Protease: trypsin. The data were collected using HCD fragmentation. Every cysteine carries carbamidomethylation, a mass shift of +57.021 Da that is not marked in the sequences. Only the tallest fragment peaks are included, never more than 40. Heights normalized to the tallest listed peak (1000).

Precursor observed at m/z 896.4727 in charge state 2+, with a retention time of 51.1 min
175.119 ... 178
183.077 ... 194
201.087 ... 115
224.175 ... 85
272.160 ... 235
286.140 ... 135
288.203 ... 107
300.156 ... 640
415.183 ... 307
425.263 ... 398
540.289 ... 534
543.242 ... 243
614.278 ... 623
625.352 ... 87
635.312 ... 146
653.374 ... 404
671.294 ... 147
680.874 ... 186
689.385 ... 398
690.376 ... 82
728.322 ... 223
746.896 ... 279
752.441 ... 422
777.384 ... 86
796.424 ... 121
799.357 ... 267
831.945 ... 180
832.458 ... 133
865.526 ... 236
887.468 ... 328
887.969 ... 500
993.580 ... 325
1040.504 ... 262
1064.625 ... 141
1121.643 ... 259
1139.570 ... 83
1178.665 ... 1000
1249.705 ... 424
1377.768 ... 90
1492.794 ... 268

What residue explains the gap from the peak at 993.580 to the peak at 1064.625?
Peak-to-peak difference 71.045; matches alanine (A), residue mass 71.037.

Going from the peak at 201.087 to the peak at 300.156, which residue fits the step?
Spacing 99.069 -> valine (V), residue mass 99.068.

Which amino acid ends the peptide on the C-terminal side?
It is arginine (R).

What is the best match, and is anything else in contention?
- (+42.01)-SAVDQAGGAQIVIDHLR	firm

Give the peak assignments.
175.119 -> y1+; 183.077 -> b2-H2O+; 201.087 -> b2+; 272.160 -> a3+; 286.140 -> internal AVD; 288.203 -> y2+; 300.156 -> b3+; 415.183 -> b4+; 425.263 -> y3+; 540.289 -> y4+; 543.242 -> b5+; 614.278 -> b6+; 625.352 -> y12++; 653.374 -> y5+; 671.294 -> b7+; 680.874 -> y13-NH3++; 689.385 -> y13++; 728.322 -> b8+; 746.896 -> y14++; 752.441 -> y6+; 799.357 -> b9+; 831.945 -> y16++; 865.526 -> y7+; 887.468 -> prec-H2O++; 887.969 -> prec-H2O++ isotope; 993.580 -> y8+; 1040.504 -> b11+; 1064.625 -> y9+; 1121.643 -> y10+; 1139.570 -> b12+; 1178.665 -> y11+; 1249.705 -> y12+; 1377.768 -> y13+; 1492.794 -> y14+

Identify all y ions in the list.
y1, y2, y3, y4, y5, y6, y7, y8, y9, y10, y11, y12, y13, y14 and y16.

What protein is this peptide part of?
Rap1 GTPase-GDP dissociation stimulator 1 (RAP1GDS1, P52306), residues 125 to 141.